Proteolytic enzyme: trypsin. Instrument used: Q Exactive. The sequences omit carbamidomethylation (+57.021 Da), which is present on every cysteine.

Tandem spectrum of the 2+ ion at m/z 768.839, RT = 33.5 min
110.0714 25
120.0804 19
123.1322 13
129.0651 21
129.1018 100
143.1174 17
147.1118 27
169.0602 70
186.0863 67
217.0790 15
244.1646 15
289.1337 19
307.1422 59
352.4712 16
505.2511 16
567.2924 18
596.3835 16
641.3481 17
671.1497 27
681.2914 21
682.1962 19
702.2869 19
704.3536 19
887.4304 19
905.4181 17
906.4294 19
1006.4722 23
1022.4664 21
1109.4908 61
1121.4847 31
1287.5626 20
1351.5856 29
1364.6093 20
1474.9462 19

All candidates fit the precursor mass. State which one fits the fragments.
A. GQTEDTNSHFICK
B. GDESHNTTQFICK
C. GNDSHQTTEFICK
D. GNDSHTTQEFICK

A = GQTEDTNSHFICK. Tally of matched b and y ions: 8 for A, 4 for B, 3 for C and 3 for D.

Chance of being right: 0.99
Ion assignments: {"147.1118": "y1", "307.1422": "y2", "567.2924": "y4", "704.3536": "y5", "905.4181": "y7", "1006.4722": "y8", "1351.5856": "y11", "186.0863": "b2", "129.1018": "y1-H2O", "289.1337": "y2-H2O", "169.0602": "b2-NH3", "217.0790": "DT internal", "110.0714": "imm(H)", "120.0804": "imm(F)", "906.4294": "y7 iso1"}